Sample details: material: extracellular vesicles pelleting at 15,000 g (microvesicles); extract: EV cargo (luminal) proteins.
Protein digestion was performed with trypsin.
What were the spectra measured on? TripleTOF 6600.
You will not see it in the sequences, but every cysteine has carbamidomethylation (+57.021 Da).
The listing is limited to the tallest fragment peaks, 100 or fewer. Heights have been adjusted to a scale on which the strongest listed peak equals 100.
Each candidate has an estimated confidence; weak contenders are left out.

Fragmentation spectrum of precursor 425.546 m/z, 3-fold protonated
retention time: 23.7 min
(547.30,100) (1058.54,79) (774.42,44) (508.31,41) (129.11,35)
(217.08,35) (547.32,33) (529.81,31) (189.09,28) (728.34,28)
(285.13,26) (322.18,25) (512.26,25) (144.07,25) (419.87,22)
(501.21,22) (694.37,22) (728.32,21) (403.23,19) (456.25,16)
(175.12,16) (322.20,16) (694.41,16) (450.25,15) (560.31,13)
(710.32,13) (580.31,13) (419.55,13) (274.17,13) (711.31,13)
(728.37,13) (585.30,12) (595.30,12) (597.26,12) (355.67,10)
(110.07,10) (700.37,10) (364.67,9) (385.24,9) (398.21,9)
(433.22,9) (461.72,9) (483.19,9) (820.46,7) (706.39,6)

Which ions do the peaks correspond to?
imm. H 110.07; y1 175.12; a2 189.09; b2 217.08; y2 322.18; b6-H2O^2+ 355.67; b6^2+ 364.67; p-NH3^3+ 419.87; y3-NH3 433.22; y3 450.25; y7^2+ 456.25; b4-H2O 483.19; b4 501.21; int FHIN 512.26; y4 547.30; y9^2+ 580.31; b6-H2O 710.32; b6-NH3 711.31; b6 728.34; y6 774.42; y8 1058.54

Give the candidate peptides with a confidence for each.
DTFHINPQFR
Chance of being right: 99%

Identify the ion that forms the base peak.
m/z 547.30: y4, the last 4 residues (PQFR), charge 1+.